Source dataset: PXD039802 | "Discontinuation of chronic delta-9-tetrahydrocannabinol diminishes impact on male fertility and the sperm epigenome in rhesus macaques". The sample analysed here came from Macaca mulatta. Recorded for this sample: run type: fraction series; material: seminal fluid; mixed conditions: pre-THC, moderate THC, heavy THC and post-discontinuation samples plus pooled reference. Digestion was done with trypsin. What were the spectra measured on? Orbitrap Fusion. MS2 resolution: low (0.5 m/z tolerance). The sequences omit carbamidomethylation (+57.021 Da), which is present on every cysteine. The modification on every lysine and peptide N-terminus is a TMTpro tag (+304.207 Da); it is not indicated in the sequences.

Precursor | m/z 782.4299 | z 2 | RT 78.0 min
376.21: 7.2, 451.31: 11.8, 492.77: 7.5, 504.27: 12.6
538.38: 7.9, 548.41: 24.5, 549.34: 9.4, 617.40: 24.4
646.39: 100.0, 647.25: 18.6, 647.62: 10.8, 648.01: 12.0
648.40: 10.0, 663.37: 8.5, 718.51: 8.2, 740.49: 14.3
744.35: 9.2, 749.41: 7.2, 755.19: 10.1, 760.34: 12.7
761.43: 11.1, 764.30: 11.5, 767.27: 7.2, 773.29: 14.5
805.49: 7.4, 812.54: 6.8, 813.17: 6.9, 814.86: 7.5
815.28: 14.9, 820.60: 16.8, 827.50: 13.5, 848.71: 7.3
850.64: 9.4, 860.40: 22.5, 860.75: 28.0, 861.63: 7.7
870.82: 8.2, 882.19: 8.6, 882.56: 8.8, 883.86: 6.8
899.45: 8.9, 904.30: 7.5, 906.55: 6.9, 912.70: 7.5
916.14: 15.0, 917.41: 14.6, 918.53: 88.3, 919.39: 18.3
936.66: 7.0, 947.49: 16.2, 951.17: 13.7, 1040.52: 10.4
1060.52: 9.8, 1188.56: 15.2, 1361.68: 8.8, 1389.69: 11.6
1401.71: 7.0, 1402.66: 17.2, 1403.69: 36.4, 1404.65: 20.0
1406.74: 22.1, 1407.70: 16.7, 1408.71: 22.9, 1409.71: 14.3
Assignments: y6 646.39, y7 761.43, y8 947.49, y9 1060.52, y10 1188.56, b1 376.21, b2 504.27, b3 617.40, b5 918.53, b10 1389.69, y7-NH3 744.35, y6 isotope 647.25, b5 isotope 919.39
Likeliest peptide: AQIWDTAGLER, probability 0.99
Modifications: only the fixed ones; Calculated monoisotopic mass: 1562.8377 Da; Share of listed intensity explained: 35%; Bonds covered: 6 of 10; Source protein: Ras-related protein Rab-25 (RAB25, F6XEC1); Protein positions: 63-73; Species: Macaca mulatta; Precursor neutral mass: 1562.845 Da